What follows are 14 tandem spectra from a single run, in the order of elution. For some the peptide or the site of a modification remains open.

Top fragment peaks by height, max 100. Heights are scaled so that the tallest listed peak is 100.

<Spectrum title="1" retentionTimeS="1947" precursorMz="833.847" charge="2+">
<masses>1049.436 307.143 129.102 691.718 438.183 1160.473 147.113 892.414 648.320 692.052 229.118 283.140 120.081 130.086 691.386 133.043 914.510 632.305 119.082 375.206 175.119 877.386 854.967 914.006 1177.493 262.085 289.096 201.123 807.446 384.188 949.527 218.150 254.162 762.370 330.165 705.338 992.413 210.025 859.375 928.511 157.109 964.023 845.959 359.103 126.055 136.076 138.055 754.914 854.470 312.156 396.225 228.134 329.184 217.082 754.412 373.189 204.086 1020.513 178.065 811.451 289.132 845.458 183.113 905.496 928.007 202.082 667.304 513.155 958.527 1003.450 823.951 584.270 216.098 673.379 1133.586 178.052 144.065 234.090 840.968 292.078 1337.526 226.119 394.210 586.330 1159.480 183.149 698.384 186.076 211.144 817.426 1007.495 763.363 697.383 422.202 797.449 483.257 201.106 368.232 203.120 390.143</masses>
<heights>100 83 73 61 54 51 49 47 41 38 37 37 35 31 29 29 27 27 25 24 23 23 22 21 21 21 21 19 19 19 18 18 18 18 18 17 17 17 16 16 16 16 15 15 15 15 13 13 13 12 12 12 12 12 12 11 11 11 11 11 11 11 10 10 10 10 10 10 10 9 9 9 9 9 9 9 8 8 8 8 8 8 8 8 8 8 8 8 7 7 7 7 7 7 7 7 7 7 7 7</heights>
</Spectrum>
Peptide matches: {"IDTC[Carbamidomethyl]QGDS[Formyl]GGPLMC[Carbamidomethyl]K": "90%"}
Assigned peaks:
1049.436 y10
307.143 y2
129.102 y1-H2O
438.183 y3
1160.473 y11-NH3
147.113 y1
648.320 y5
229.118 b2
130.086 y1-NH3
133.043 immonium C(cam)
877.386 y8
1177.493 y11
201.123 a2
762.370 y7
330.165 b3
705.338 y6
992.413 y9
859.375 y8-H2O
312.156 b3-H2O
289.132 y2-H2O
1337.526 y12
1159.480 y11-H2O
390.143 internal TC[Carbamidomethyl]Q

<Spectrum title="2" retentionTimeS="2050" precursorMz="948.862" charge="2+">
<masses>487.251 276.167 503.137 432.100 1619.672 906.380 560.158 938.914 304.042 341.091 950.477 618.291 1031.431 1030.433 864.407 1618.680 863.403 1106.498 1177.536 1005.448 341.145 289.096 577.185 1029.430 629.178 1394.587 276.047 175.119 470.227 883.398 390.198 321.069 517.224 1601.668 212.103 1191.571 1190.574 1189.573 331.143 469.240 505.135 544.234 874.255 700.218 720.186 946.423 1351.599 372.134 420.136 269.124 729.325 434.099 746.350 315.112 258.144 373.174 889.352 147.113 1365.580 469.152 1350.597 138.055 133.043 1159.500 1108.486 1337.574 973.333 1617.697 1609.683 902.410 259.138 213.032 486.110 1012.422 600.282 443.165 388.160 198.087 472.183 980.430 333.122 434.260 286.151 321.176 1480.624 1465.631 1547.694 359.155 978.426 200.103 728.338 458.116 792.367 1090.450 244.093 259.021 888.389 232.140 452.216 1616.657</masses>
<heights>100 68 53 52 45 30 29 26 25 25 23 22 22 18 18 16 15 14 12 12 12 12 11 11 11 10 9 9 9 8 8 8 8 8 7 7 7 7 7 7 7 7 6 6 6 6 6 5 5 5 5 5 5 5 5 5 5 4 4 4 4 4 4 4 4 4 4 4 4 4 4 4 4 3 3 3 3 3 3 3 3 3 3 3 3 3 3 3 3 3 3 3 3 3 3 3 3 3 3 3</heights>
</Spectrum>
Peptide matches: {"C[Pyro-carbamidomethyl]C[Carbamidomethyl]QAGC[Carbamidomethyl]ATVC[Carbamidomethyl]QMPNEK": "90%"}
Assigned peaks:
487.251 y4
503.137 b4
432.100 b3
906.380 y7
560.158 b5
304.042 b2
618.291 y5
1106.498 y9
1177.536 y10
1005.448 y8
341.145 internal PNE
289.096 internal C[Carbamidomethyl]Q
1394.587 y12
276.047 a2
470.227 y4-NH3
390.198 y3
212.103 internal PN
469.240 y4-H2O
874.255 b8-H2O
720.186 b6
420.136 internal C[Carbamidomethyl]QM
729.325 y6-NH3
746.350 y6
315.112 internal C[Carbamidomethyl]AT-H2O
258.144 y2-H2O
373.174 y3-NH3
889.352 y7-NH3
147.113 y1
133.043 immonium C(cam)
1337.574 y11
973.333 b9-H2O
486.110 b4-NH3
600.282 y5-H2O
472.183 internal MPNE
333.122 internal C[Carbamidomethyl]AT
1465.631 y13
200.103 internal QA
728.338 y6-H2O
244.093 internal NE

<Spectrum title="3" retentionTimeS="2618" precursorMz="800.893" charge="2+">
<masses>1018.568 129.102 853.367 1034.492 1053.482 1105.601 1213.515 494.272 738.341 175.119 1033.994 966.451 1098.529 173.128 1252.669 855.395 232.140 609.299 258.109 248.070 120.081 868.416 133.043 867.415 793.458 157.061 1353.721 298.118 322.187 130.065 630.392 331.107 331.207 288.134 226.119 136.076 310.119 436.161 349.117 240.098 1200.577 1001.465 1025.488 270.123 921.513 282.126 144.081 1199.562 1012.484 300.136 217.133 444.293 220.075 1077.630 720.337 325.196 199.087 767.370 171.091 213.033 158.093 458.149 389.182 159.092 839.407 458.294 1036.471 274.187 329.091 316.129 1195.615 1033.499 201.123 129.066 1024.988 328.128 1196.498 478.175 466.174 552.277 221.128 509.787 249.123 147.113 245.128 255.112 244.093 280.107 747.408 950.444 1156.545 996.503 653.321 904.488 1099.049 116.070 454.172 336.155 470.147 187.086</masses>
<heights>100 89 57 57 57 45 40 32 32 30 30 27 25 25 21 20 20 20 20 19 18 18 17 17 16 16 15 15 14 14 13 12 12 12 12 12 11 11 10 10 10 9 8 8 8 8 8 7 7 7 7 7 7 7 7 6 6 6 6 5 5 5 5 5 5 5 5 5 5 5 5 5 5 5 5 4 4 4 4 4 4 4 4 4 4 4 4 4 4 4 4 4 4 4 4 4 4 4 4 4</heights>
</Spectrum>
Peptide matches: {"SC[Carbamidomethyl]TFSPQYSVAVVR": "99%"}
Assigned peaks:
1018.568 y9
1105.601 y10
175.119 y1
1252.669 y11
248.070 b2
120.081 immonium F
133.043 immonium C(cam)
793.458 y7
1353.721 y12
630.392 y6
331.107 b3-H2O
136.076 immonium Y
349.117 b3
921.513 y8
444.293 y4
220.075 a2
158.093 y1-NH3
389.182 internal PQY
274.187 y2
478.175 b4-H2O
509.787 y9(2+)
904.488 y8-NH3
336.155 internal TFS

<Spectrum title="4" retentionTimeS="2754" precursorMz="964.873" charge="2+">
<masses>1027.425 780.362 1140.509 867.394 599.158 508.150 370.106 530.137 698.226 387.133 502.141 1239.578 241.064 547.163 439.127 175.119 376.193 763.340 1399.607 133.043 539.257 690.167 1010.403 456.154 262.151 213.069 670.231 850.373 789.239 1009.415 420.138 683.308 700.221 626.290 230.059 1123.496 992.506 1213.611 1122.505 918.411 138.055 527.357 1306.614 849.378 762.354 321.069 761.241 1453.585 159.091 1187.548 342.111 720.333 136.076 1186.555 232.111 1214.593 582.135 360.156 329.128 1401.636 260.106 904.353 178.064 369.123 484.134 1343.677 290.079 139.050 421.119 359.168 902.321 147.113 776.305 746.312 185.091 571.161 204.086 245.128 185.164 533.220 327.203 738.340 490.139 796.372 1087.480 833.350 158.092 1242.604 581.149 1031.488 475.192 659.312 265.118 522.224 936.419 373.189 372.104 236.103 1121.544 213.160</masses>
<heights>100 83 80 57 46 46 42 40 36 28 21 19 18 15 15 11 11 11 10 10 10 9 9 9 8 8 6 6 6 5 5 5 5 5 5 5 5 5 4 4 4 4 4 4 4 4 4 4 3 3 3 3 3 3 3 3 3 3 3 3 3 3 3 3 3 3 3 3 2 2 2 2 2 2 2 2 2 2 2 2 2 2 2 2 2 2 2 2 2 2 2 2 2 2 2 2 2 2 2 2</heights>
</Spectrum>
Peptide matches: {"C[Pyro-carbamidomethyl]PEC[Carbamidomethyl]C[Carbamidomethyl]VIC[Carbamidomethyl]SPGSYNSR": "75%"}
Assigned peaks:
1027.425 y9
780.362 y7
1140.509 y10
867.394 y8
370.106 b3
530.137 b4
387.133 internal PEC[Carbamidomethyl]
502.141 a4
1239.578 y11
241.064 b2
547.163 internal PEC[Carbamidomethyl]C[Carbamidomethyl]
175.119 y1
376.193 y3
763.340 y7-NH3
1399.607 y12
133.043 immonium C(cam)
539.257 y4
690.167 b5
1010.403 y9-NH3
262.151 y2
213.069 a2
850.373 y8-NH3
789.239 b6
1009.415 y9-H2O
420.138 internal C[Carbamidomethyl]C[Carbamidomethyl]V
683.308 y6
626.290 y5
1122.505 y10-H2O
849.378 y8-H2O
762.354 y7-H2O
321.069 internal C[Carbamidomethyl]C[Carbamidomethyl]
761.241 a6
342.111 a3
136.076 immonium Y
232.111 internal C[Carbamidomethyl]V-CO
260.106 internal C[Carbamidomethyl]V
369.123 internal PEC[Carbamidomethyl]-H2O
290.079 internal EC[Carbamidomethyl]
359.168 y3-NH3
902.321 b7
185.091 internal SP
185.164 internal VI-CO
533.220 internal C[Carbamidomethyl]C[Carbamidomethyl]VI
158.092 y1-NH3
373.189 internal C[Carbamidomethyl]VI
213.160 internal VI

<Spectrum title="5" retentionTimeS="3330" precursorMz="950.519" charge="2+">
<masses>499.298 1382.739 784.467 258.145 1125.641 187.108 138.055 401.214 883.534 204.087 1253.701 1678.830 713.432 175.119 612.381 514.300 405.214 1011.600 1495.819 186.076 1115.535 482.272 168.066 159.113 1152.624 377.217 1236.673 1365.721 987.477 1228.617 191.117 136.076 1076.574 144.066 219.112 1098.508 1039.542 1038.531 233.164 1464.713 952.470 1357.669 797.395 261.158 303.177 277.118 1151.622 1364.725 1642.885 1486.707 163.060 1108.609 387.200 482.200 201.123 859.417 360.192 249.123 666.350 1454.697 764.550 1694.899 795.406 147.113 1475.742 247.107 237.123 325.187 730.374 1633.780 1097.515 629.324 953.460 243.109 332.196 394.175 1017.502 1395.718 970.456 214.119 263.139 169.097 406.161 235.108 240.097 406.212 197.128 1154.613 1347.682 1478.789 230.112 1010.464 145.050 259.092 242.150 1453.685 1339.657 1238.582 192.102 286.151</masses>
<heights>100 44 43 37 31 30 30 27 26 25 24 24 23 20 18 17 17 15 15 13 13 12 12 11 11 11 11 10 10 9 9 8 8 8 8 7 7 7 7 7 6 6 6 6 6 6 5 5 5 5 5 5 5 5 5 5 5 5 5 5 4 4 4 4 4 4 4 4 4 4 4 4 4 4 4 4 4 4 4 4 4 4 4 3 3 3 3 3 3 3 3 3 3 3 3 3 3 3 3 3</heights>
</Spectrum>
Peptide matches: {"SVAFIEQNQVATLPVQR": "99%"}
Assigned peaks:
499.298 y4
1382.739 y12
784.467 y7
258.145 b3
1125.641 y10
187.108 b2
883.534 y8
1253.701 y11
713.432 y6
175.119 y1
612.381 y5
405.214 b4
1011.600 y9
1495.819 y13
482.272 y4-NH3
159.113 a2
377.217 a4
1236.673 y11-NH3
1365.721 y12-NH3
191.117 internal AF-CO
219.112 internal AF
233.164 internal FI-CO
261.158 internal FI
303.177 y2
1364.725 y12-H2O
1642.885 y14
1108.609 y10-NH3
387.200 b4-H2O
325.187 internal PVQ
629.324 b6-H2O
243.109 internal QN
332.196 internal AFI
1017.502 b9
169.097 b2-H2O
197.128 internal PV
1478.789 y13-NH3
286.151 y2-NH3

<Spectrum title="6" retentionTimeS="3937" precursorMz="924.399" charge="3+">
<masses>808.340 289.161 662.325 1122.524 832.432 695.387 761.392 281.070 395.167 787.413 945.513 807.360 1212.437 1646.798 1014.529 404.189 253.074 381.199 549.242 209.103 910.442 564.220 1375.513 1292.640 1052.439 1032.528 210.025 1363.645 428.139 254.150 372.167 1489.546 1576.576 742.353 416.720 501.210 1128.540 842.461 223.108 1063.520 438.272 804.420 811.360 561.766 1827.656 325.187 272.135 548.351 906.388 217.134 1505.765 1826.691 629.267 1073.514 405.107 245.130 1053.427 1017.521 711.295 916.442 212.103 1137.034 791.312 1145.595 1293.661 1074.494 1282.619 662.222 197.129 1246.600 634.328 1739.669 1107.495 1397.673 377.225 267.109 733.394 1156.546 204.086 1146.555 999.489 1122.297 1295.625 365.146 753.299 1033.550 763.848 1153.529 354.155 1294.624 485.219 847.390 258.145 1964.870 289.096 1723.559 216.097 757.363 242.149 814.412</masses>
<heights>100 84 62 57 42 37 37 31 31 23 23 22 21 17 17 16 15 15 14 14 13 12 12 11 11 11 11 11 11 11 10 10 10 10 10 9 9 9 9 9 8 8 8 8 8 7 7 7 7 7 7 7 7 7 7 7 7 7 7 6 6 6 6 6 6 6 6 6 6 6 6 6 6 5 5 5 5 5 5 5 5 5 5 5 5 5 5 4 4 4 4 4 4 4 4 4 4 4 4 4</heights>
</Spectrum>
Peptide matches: {"HAADPGLVAISYSNYC[Carbamidomethyl]EDPFC[Carbamidomethyl]N[Deamidated]NR": "99%"}
Assigned peaks:
808.340 y6
289.161 y2
662.325 b7
832.432 b9
761.392 b8
395.167 b4
945.513 b10
1212.437 y9
1014.529 b11-H2O
404.189 y3
381.199 b8(2+)
549.242 b6
209.103 b2
564.220 y4
1375.513 y10
1489.546 y11
1576.576 y12
416.720 b9(2+)
438.272 internal PGLVA
272.135 y2-NH3
217.134 internal PF-CO
1826.691 y14
405.107 internal C[Carbamidomethyl]ED
245.130 internal PF
711.295 y5
791.312 y6-NH3
634.328 a7
733.394 a8
365.146 internal YSN
814.412 b9-H2O

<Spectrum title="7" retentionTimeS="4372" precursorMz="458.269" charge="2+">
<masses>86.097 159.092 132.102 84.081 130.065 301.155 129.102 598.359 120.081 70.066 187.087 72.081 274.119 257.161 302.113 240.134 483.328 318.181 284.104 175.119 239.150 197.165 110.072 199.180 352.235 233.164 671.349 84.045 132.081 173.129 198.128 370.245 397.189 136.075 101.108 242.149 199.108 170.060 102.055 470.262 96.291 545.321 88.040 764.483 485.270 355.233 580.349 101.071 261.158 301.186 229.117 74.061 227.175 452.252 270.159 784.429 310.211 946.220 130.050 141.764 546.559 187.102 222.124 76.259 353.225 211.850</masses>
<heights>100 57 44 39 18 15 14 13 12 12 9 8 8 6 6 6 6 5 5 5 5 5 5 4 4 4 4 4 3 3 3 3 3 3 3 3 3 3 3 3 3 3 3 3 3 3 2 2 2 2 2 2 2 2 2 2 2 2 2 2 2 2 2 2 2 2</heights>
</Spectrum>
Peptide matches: {"KQLLDWL": "95%"}
Assigned peaks:
86.097 immonium L/I
159.092 immonium W
132.102 y1
84.081 immonium K-NH3
598.359 b5
274.119 internal DW-CO
257.161 b2
302.113 internal DW
240.134 b2-NH3
483.328 b4
318.181 y2
239.150 b2-H2O
199.180 internal LL-CO
352.235 b3-H2O
233.164 b4-H2O(2+)
84.045 immonium Q-NH3
370.245 b3
101.108 a1
242.149 internal QL
470.262 internal QLLD
88.040 immonium D
355.233 internal QLL
580.349 b5-H2O
101.071 immonium Q
229.117 internal LD
227.175 internal LL
784.429 b6

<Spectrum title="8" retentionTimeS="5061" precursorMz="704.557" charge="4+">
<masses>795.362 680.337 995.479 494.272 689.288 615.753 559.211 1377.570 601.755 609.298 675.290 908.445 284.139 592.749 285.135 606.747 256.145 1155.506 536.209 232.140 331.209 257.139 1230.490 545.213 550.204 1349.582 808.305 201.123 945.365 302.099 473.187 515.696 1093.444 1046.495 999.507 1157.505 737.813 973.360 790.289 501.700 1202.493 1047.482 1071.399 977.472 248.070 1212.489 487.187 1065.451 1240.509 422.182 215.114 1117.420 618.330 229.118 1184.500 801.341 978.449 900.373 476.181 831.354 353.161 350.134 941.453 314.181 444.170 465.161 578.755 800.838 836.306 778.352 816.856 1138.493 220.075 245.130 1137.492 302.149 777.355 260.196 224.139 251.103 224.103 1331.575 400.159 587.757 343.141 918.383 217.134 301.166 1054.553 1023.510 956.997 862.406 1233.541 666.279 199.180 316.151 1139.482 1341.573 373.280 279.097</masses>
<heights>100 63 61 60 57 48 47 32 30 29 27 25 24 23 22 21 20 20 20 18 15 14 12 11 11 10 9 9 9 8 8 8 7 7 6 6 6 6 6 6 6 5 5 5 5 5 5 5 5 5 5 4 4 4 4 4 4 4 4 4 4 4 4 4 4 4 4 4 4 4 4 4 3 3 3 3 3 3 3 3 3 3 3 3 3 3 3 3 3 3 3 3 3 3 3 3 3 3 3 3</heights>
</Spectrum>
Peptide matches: {"HFDC[Carbamidomethyl]TFHGS[Formyl]IFPWC[Carbamidomethyl]SLDADYVGR": "80%"}
Assigned peaks:
795.362 y7
680.337 y6
995.479 y9
494.272 y4
689.288 b11(2+)
615.753 b10(2+)
559.211 b9(2+)
1377.570 b11
609.298 y5
908.445 y8
284.139 internal PW
285.135 b2
606.747 b10-H2O(2+)
256.145 internal PW-CO
1155.506 y10
232.140 y2
331.209 y3
257.139 a2
1230.490 b10
550.204 b9-H2O(2+)
808.305 b6
201.123 internal SL
945.365 b7
302.099 internal DAD
473.187 b7(2+)
737.813 b12(2+)
790.289 b6-H2O
501.700 b8(2+)
977.472 y9-H2O
248.070 internal C[Carbamidomethyl]S
1212.489 b10-H2O
215.114 y2-NH3
1117.420 b9
229.118 internal S[Formyl]I
978.449 y9-NH3
476.181 internal C[Carbamidomethyl]SLD
350.134 internal ADY
314.181 y3-NH3
444.170 internal PWC[Carbamidomethyl]
465.161 internal DADY
1138.493 y10-NH3
220.075 internal C[Carbamidomethyl]S-CO
245.130 internal FP
1137.492 y10-H2O
777.355 y7-H2O
251.103 internal DY-CO
400.159 b3
217.134 internal FP-CO
316.151 internal SLD
279.097 internal DY

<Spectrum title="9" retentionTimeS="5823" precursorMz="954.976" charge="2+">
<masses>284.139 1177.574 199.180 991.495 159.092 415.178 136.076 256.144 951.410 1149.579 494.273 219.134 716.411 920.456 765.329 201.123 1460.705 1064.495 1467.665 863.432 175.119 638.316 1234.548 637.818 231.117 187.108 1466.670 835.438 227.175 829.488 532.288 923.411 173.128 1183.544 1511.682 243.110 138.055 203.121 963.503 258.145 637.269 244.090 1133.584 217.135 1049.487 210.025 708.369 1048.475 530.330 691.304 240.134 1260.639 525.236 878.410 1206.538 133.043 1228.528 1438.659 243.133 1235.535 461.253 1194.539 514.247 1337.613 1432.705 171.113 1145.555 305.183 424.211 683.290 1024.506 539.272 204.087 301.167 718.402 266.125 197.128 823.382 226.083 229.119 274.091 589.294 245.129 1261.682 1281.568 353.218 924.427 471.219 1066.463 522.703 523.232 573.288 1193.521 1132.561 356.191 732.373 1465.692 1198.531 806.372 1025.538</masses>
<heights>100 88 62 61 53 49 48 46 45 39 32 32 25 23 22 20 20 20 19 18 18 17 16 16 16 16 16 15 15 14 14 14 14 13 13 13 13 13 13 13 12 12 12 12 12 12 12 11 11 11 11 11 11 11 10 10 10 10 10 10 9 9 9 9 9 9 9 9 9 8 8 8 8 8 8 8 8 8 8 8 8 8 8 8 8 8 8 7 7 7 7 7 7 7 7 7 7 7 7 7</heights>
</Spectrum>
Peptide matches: {"IIGGQDAAHGAWPWMVSL": "90%"}
Assigned peaks:
1177.574 b12
199.180 a2
991.495 b11
159.092 immonium W
415.178 internal PWM
1149.579 a12
219.134 y2
920.456 b10
201.123 y2-H2O
1460.705 b14
863.432 b9
638.316 b7-NH3
637.818 b13(2+)
835.438 a9
227.175 b2
243.110 internal GGQ
963.503 a11
708.369 b8-H2O
514.247 internal PWMV
1432.705 a14
266.125 internal AHG
589.294 b12(2+)
356.191 internal IGGQ
732.373 y6

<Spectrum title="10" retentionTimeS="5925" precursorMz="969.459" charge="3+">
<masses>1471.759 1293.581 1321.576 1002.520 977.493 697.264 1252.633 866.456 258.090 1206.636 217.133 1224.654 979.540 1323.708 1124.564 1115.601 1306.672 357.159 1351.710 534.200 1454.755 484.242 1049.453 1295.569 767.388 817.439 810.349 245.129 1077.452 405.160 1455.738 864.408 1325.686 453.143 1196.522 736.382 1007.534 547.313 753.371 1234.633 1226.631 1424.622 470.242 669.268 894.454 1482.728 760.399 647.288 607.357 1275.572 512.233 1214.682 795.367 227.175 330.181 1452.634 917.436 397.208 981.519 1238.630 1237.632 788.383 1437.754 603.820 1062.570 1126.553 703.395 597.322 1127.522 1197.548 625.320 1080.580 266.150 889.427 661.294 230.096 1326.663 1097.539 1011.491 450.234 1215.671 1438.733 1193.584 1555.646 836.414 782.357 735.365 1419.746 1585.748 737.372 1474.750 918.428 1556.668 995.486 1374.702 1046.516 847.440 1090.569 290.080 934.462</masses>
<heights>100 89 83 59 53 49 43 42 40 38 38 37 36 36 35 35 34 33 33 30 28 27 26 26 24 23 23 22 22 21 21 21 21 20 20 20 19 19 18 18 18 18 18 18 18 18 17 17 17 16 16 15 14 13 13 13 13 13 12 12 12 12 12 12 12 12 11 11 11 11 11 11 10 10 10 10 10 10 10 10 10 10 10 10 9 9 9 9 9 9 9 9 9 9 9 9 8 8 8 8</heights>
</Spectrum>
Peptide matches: {"IISGVHC[Carbamidomethyl]VLTS[Formyl]GVMMPFC[Carbamidomethyl]EYISSYK": "60%", "IISGVHC[Carbamidomethyl]VLTSGVMMPFC[Carbamidomethyl]EYIS[Formyl]SYK": "15%", "IISGVHC[Carbamidomethyl]VLT[Formyl]SGVMMPFC[Carbamidomethyl]EYISSYK": "10%"}
Assigned peaks for the leading candidate:
1293.581 y10
697.264 internal PFC[Carbamidomethyl]EY
1252.633 b12
866.456 b8
979.540 b9
1323.708 a13
1351.710 b13
534.200 internal PFC[Carbamidomethyl]E
1454.755 a14
484.242 y4
1049.453 y8
767.388 b7
810.349 internal PFC[Carbamidomethyl]EYI
405.160 internal PFC[Carbamidomethyl]
453.143 internal C[Carbamidomethyl]EY
1196.522 y9
1234.633 b12-H2O
1424.622 y11
1482.728 b14
760.399 y6
647.288 y10(2+)
607.357 b6
1275.572 y10-H2O
227.175 b2
397.208 y3
1062.570 b10-H2O
597.322 y5
1080.580 b10
889.427 y7
1555.646 y12

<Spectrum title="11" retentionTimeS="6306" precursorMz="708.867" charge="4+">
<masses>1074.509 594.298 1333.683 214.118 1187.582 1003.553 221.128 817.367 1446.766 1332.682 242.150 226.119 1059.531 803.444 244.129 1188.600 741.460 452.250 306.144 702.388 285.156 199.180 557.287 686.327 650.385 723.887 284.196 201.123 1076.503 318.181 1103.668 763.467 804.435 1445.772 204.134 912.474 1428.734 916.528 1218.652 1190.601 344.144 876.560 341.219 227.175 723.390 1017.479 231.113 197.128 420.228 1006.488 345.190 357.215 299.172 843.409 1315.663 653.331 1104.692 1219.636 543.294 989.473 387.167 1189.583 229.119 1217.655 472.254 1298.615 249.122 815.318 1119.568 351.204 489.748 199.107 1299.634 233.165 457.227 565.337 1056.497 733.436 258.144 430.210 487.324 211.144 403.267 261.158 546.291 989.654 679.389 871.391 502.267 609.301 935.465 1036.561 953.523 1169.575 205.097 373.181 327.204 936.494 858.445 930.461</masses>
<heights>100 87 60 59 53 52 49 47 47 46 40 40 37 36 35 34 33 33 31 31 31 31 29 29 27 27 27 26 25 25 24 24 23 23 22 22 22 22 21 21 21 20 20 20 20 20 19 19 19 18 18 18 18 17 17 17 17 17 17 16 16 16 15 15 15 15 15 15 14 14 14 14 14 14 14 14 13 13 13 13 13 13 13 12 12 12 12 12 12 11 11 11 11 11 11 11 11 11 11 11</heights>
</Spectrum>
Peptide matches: {"KVEKDENYINAVLQLGSIMEHC[Carbamidomethyl]IK selected as M+1": "98%"}
Assigned peaks:
1074.509 y9
594.298 y10(2+)
1187.582 y10
817.367 y6
285.156 internal NAV
557.287 y4
686.327 y5
284.196 internal AVL
1428.734 y12
341.219 internal VLQ
1017.479 y8
420.228 y3
1006.488 b8
357.215 b3
299.172 internal INA
843.409 b7
1315.663 y11
989.473 b8-NH3
1298.615 y11-NH3
1119.568 b9
1056.497 y9-H2O
258.144 internal LGS
211.144 b2-NH3
1169.575 y10-H2O
930.461 y7

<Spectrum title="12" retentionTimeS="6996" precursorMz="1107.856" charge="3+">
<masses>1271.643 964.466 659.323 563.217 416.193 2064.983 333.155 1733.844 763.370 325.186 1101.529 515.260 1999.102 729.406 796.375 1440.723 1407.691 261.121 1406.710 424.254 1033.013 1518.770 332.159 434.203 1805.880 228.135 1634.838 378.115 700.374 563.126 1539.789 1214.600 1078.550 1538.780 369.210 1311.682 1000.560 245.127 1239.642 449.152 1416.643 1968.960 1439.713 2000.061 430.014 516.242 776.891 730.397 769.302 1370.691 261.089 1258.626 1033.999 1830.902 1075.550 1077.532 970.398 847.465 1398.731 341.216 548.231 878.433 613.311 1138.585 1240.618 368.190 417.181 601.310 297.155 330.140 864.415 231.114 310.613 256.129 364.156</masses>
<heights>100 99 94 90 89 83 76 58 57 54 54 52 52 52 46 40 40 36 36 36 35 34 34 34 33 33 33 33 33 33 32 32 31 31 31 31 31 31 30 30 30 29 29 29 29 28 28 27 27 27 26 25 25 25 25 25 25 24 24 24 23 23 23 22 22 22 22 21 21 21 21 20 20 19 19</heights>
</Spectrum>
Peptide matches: {"NAFTVLAMMDYPYATDFVGHLPAHPVQVGC[Carbamidomethyl]": "90%"}
Assigned peaks:
1271.643 y12
964.466 y9
659.323 y6
416.193 b4-H2O
2064.983 y19
333.155 b3
1733.844 y16
325.186 internal PVQ
515.260 b5-H2O
796.375 y7
424.254 internal PVQV
1033.013 y19(2+)
332.159 internal PYA
434.203 b4
378.115 internal MMD
700.374 b7-NH3
1214.600 y11
449.152 internal AMMD
516.242 b5-NH3
1370.691 y13
1077.532 y10
548.231 internal PYATD
417.181 b4-NH3

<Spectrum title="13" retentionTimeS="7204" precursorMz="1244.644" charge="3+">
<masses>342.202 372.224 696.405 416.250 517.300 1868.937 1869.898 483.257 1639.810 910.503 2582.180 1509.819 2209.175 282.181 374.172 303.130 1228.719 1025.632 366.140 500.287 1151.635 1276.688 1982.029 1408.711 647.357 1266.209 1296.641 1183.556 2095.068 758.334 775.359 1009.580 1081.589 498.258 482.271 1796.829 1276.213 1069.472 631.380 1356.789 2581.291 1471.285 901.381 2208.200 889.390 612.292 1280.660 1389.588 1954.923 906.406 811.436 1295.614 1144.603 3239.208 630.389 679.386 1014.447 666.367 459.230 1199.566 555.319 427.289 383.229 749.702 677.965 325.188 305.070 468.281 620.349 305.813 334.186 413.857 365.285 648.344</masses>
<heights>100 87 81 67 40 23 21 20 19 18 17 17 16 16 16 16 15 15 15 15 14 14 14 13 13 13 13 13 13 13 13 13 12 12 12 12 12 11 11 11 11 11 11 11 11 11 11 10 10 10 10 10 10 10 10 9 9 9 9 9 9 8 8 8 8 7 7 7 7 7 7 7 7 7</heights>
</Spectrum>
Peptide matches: {"VELLPALTDNYMYLLIDEDTKEAAVVDPVQPQK selected as M+1": "90%"}
Assigned peaks:
342.202 b3
372.224 y3
696.405 y6
1868.937 y17
483.257 y4-NH3
910.503 y8
1509.819 y14
282.181 internal LPA
500.287 y4
1151.635 y11
1982.029 y18
2095.068 y19
1009.580 y9
498.258 internal PALTD
482.271 y4-H2O
2208.200 y20
1280.660 y12
811.436 y7
679.386 y6-NH3
383.229 internal PALT
325.188 internal PVQ

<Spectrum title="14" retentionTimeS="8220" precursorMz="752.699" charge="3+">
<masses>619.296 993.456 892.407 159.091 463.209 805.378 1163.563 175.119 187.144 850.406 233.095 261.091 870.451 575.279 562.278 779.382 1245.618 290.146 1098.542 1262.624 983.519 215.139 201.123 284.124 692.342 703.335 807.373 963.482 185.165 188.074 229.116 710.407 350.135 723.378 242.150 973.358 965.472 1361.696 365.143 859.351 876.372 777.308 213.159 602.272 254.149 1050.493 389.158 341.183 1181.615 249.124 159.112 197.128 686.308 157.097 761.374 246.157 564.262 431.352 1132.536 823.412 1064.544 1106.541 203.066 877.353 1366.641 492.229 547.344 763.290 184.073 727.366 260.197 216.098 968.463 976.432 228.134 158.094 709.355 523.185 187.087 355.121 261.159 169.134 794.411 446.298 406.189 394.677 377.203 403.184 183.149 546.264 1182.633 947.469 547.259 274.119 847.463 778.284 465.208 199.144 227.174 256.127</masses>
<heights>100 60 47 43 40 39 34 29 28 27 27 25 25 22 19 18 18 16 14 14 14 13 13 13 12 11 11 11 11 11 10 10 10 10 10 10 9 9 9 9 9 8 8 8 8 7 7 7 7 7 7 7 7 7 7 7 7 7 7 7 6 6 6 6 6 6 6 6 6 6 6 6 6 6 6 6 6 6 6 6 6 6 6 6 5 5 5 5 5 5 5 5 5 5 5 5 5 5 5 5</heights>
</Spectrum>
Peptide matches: {"DSVENSYVVVGITSWGVGC[Carbamidomethyl]AR selected as M+1": "99%"}
Assigned peaks:
619.296 y6
993.456 b9
892.407 y8
159.091 immonium W
463.209 y4
805.378 y7
1163.563 y11
175.119 y1
187.144 internal IT-CO
562.278 y5
1262.624 b12
215.139 internal IT
201.123 internal VE-CO
284.124 b3-H2O
229.116 internal VE
1361.696 y13
365.143 internal NSY
876.372 b8-H2O
777.308 b7-H2O
602.272 y6-NH3
389.158 y3-NH3
197.128 internal IT-H2O
157.097 internal VG
246.157 y2
1106.541 y10
203.066 b2
877.353 b8-NH3
968.463 y18-H2O(2+)
976.432 b9-NH3
158.094 y1-NH3
406.189 y3
394.677 y7-NH3(2+)
274.119 internal SW
778.284 b7-NH3
199.144 internal VV

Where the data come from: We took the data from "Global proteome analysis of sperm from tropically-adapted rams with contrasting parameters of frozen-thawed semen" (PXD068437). Sample from Ovis aries. Label-free shotgun proteomics of sperm from tropically adapted hair rams classified as high or low semen freezability based on the loss of post-thaw motility. Each ram contributed two pooled sperm samples, from odd- and even-numbered collection days, each run in technical duplicate. The aim was to find proteins linked to sperm cryotolerance. The protease used was trypsin. The instrument used was Q Exactive Plus.